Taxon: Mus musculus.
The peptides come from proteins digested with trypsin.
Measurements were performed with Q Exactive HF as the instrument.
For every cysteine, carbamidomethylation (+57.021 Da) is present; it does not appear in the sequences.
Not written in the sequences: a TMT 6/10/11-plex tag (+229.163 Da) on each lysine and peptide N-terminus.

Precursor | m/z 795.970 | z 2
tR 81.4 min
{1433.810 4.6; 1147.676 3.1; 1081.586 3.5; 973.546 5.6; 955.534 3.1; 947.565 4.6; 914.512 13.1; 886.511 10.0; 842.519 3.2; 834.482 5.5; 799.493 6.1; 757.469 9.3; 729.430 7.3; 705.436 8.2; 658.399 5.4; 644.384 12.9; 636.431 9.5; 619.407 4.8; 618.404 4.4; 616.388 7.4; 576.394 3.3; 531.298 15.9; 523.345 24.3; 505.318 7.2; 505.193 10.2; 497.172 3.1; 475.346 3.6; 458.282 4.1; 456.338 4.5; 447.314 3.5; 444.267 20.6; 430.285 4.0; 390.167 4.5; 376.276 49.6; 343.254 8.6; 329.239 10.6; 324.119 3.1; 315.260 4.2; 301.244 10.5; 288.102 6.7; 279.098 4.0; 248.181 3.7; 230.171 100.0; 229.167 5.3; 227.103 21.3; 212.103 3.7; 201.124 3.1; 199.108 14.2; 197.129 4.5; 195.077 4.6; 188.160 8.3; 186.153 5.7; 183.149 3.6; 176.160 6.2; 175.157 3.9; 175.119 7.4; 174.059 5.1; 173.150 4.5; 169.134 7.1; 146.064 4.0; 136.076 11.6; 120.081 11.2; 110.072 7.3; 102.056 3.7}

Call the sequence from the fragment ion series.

Precursor: m/z 795.970; charge: 2+; neutral mass: 1589.925 Da.

y fragments, read from the C-terminus, starting with one water and one proton (19.018):
y1 376.276: +357.258 = K(+229.16)
y2 505.318: +129.042 = E
y3 618.404: +113.086 = L/I
y4 705.436: +87.032 = S
y5 834.482: +129.046 = E
y6 947.565: +113.083 = L/I
y8 1147.676: +200.111 = a gap, perhaps L/I + S, or T + V
How far from the last y ion to MH+? 443.26 = a gap, perhaps D + V, after taking off the terminal +229.16

b ladder, starting at 1.007 for a proton, read from the N-terminus:
b1 329.239: +328.232 = V with the terminal +229.16
b2 444.267: +115.028 = D
b3 531.298: +87.031 = S
b4 644.384: +113.086 = L/I
b5 757.469: +113.085 = L/I
b6 886.511: +129.042 = E
b7 973.546: +87.035 = S
From the last b ion up to MH+ less water: 599.38 = a gap, left open

Assigned peptide VDSLLESLEK, theoretical mass 1589.928 Da. Telling L from I takes more than these masses.

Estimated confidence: 0.90
Fragment assignments: 376.276 y1+, 505.318 y2+, 618.404 y3+, 705.436 y4+, 834.482 y5+, 947.565 y6+, 1147.676 y8+, 329.239 b1+, 444.267 b2+, 531.298 b3+, 644.384 b4+, 757.469 b5+, 886.511 b6+, 973.546 b7+, 955.534 b7-H2O+, 301.244 a1+, 616.388 a4+, 102.056 Imm-E, 230.171 cleaved tag